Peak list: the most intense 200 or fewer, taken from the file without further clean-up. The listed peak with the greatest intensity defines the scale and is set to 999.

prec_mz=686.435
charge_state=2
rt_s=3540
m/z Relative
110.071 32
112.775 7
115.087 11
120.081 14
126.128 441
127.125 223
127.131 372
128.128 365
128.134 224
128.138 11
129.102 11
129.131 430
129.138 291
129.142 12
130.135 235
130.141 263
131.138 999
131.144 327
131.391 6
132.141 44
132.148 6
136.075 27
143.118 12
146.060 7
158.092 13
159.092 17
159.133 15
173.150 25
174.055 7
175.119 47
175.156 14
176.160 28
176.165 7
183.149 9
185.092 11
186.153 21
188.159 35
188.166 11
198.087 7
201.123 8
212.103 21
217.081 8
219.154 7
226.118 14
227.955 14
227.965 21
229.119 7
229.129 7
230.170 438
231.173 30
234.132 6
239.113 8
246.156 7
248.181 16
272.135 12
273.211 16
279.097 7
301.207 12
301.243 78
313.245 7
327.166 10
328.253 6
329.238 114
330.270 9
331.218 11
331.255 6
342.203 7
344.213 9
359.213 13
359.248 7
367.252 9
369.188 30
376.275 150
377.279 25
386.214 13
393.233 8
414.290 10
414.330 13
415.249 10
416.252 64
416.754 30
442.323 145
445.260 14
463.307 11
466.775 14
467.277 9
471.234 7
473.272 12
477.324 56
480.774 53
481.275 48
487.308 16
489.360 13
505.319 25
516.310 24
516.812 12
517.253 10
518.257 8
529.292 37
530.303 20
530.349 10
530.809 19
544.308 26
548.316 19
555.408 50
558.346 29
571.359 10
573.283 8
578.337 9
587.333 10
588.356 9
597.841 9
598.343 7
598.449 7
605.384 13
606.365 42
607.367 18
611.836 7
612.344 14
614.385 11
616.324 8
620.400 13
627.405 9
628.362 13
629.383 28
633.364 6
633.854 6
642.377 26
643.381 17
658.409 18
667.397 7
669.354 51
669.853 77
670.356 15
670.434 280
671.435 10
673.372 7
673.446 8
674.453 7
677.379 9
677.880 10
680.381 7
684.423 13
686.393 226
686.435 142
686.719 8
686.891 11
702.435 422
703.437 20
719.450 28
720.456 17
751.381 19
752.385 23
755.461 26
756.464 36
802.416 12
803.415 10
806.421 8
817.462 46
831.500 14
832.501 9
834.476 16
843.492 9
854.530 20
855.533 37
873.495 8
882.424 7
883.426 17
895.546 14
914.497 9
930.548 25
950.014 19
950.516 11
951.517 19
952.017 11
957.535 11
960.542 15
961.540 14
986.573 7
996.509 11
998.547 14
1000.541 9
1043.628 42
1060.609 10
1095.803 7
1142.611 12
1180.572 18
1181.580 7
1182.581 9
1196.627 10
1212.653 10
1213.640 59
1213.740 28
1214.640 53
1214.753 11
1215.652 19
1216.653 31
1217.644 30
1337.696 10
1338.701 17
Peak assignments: {"131.138": "reporter ion", "126.128": "reporter ion", "230.170": "cleaved tag", "129.131": "reporter ion", "702.435": "y4", "127.131": "reporter ion", "128.128": "reporter ion", "131.144": "reporter ion", "129.138": "reporter ion", "670.434": "b4", "130.141": "reporter ion", "130.135": "reporter ion", "128.134": "reporter ion", "127.125": "reporter ion", "376.275": "y1", "442.323": "b2", "686.435": "parent²⁺", "329.238": "b1", "301.243": "a1", "477.324": "y2", "555.408": "b3", "817.462": "y5", "132.141": "reporter ion 13C", "1043.628": "y7", "231.173": "cleaved tag 13C", "377.279": "y1 13C", "930.548": "y6", "703.437": "y4 13C", "895.546": "b6", "414.330": "a2", "684.423": "y4-H2O", "605.384": "y3", "129.142": "reporter ion", "128.138": "reporter ion", "671.435": "b4 13C", "327.166": "int. PQT", "588.356": "y3-NH3", "359.248": "y1-NH3", "342.203": "int. LID", "132.148": "reporter ion 13C"}
Shortlist:
1. (+229.16)-VLIDPQTK(+229.16) (prob. 0.99)
Modifications: a TMT 6/10/11-plex tag on the N-terminus and a TMT 6/10/11-plex tag on K8
Monoisotopic mass: 1370.8539 Da
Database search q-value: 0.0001
Source protein: Glucose-methanol-choline oxidoreductase N-terminal domain-containing protein (Dmel\CG9521, Q9VY10)
Location: 281-288
Protein's organism: Drosophila melanogaster
Neutral mass: 1370.855 Da
Residues the ladder does not order: none

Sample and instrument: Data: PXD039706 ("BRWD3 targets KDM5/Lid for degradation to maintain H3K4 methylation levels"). The biological material was derived from Drosophila melanogaster. The sample: material: embryos; time: 18-24 h after egg laying; extract: anti-HA immunoprecipitation; mixed conditions: BRWD3-HA IP and Oregon-R control IP, 3 replicates each. enzyme=trypsin. Fragment spectra were generated by HCD and measured on Orbitrap Fusion.